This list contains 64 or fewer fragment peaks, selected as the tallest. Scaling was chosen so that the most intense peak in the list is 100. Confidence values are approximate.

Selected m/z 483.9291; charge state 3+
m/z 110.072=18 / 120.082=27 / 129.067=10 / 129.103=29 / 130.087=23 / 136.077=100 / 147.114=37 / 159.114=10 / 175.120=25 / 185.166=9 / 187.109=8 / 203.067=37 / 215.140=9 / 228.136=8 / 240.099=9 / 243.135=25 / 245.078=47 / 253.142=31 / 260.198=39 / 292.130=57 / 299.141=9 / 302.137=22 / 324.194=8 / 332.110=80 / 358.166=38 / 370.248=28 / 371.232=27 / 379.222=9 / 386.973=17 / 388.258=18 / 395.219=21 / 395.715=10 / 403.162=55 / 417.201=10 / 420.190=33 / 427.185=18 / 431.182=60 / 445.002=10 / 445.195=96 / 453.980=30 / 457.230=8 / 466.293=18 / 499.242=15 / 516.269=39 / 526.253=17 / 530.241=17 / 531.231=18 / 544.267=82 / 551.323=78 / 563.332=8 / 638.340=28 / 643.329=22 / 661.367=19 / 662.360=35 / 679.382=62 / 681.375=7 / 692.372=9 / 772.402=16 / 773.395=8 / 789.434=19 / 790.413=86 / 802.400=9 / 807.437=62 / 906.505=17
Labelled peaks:
147.114,y1 +K
260.198,y2 +I
388.258,y3 +Q
551.323,y4 +Y
679.382,y5 +Q
807.437,y6 +Q
906.505,y7 +V
187.109,b2 +VS
302.137,b3 +D
431.182,b4 +E
544.267,b5 +L
643.329,b6 +V
129.103,y1-H2O
130.087,y1-NH3
370.248,y3-H2O
371.232,y3-NH3
662.360,y5-NH3
790.413,y6-NH3
395.715,y6-NH3++
526.253,b5-H2O
159.114,a2
516.269,a5
203.067,internal SD
215.140,internal EL-CO
228.136,internal VQ
243.135,internal EL
245.078,internal DE
292.130,internal QY
332.110,internal SDE
358.166,internal DEL
420.190,internal QQY
445.195,internal SDEL
457.230,internal DELV
136.077,immonium Y
Candidates: {"VSDELVQQYQIK": 0.99}
Modifications: none
Molecular formula: C64H104N16O22
Precursor error: +9.9 ppm
Matched intensity: 73%
Bonds covered: 10 of 11
Species: Homo sapiens
Neutral mass: 1448.765 Da

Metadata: The sample was obtained from Homo sapiens. Proteins were cut into peptides with trypsin. Peptides were fragmented with HCD.